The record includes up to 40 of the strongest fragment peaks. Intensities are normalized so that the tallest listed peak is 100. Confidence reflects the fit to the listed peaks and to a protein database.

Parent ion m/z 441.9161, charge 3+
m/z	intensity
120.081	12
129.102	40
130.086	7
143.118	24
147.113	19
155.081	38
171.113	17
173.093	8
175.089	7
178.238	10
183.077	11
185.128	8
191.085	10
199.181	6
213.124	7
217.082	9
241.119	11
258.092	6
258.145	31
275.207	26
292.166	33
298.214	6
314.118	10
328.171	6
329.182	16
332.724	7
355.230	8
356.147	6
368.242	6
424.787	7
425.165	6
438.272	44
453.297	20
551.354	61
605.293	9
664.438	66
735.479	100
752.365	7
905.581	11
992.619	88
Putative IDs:
1. EAMSGLALIYKK - 99%
Mods: none
Formula: C60H102N14O17S
Precursor mass error: -0.3 ppm
Matched intensity: 81%
Residues the ladder does not order: E1-M3
Fragment ions:
- y1-H2O, 129.10
- y1-NH3, 130.09
- int GL-CO, 143.12
- y1, 147.11
- int GL, 171.11
- a2, 173.09
- b2-H2O, 183.08
- int LA, 185.13
- int SGL, 258.15
- y2, 275.21
- int YK, 292.17
- int LAL, 298.21
- b3-H2O, 314.12
- int SGLA, 329.18
- y5 2+, 332.72
- y6 2+, 368.24
- y7 2+, 424.79
- y3, 438.27
- y8 2+, 453.30
- y4, 551.35
- y5, 664.44
- y6, 735.48
- y8, 905.58
- y9, 992.62

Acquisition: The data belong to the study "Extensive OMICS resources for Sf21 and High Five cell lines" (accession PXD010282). The study's record names Spodoptera frugiperda and Trichoplusia ni. Conditions of this sample: strain: High Five; material: cells; extract: tryptic peptides, high pH reversed-phase prefractionated; method: MaxQuant Andromeda peak list, HCD FTMS. Digestion protease: trypsin. Fragment m/z values are singly charged equivalents where a charge could be assigned, and as recorded otherwise.